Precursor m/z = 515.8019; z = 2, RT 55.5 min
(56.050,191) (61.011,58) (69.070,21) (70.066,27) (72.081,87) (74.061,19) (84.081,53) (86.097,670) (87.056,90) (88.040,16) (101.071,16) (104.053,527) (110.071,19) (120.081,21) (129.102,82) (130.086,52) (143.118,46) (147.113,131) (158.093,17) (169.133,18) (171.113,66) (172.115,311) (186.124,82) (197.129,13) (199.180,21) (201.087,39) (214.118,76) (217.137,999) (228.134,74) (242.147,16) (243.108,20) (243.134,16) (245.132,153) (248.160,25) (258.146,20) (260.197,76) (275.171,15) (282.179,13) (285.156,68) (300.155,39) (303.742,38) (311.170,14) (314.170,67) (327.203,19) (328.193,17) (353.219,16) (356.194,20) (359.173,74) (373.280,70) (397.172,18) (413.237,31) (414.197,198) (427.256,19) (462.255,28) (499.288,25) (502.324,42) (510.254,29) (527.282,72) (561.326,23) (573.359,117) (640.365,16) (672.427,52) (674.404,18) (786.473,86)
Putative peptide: MLNVAEIIK [0.99]
Modified residues: none | Matched intensity: 78% | Species: Fructobacillus tropaeoli
Peak annotations: 72.08: V immonium, 84.08: K-NH3 immonium, 86.10: L/I immonium, 87.06: N immonium, 104.05: M immonium, 129.10: y1-H2O, 130.09: y1-NH3, 143.12: VA-CO internal, 147.11: y1, 171.11: VA internal, 186.12: NV-CO internal, 201.09: AE internal, 214.12: NV internal, 217.14: a2, 228.13: LN internal, 243.13: EI internal, 245.13: b2, 260.20: y2, 285.16: NVA internal, 300.16: VAE internal, 314.17: AEI internal, 327.20: LNV internal, 359.17: b3, 373.28: y3, 413.24: VAEI internal, 414.20: NVAE internal, 427.26: AEII internal, 502.32: y4, 573.36: y5, 672.43: y6, 786.47: y7

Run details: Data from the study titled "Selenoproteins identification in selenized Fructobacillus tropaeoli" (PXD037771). The biological material was derived from Fructobacillus tropaeoli. Recorded for this sample: strain: CRL 2034; material: cell-free extract; medium: MRSf; time: 24 h growth; extract: size-exclusion chromatography selenium peak fraction, trypsin digest. The protein sample was treated with trypsin for digestion. Instrument = Q Exactive HF; fragmentation = HCD.